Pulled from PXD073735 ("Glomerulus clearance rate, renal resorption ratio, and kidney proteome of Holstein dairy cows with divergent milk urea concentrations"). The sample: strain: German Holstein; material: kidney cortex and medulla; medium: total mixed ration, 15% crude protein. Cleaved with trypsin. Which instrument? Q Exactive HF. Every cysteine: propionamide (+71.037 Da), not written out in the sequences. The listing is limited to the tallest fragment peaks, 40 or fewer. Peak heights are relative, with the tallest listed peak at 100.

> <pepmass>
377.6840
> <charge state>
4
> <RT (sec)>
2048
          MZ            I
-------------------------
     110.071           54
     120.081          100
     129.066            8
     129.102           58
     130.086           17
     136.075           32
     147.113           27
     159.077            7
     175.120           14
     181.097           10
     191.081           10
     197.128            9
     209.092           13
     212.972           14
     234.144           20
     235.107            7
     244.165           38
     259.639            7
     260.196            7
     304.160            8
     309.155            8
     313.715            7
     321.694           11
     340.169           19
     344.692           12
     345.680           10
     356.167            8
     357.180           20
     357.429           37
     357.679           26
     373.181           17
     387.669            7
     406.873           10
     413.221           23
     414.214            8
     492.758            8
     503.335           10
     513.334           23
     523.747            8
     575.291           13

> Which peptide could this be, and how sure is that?
QPM[+15.9949]FYHLGHFSK (99%)

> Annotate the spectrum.
- 110.071: H immonium
- 120.081: F immonium
- 129.102: y1-H2O
- 130.086: y1-NH3
- 136.075: Y immonium
- 147.113: y1
- 209.092: b2-NH3
- 234.144: y2
- 235.107: internal FS
- 259.639: y4++
- 309.155: b3-CH4SO
- 344.692: y6++
- 373.181: precursor-H2O++++
- 413.221: y7++
- 414.214: internal YHL
- 575.291: y5

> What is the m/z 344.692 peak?
m/z: 344.692 | Ion: y6++ | Description: the last 6 residues (LGHFSK), charge 2+

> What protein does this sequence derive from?
Lysosomal acid glucosylceramidase (GBA1, Q2KHZ8), residues 453 to 464.

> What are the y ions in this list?
y1, y2, y4, y5, y6 and y7.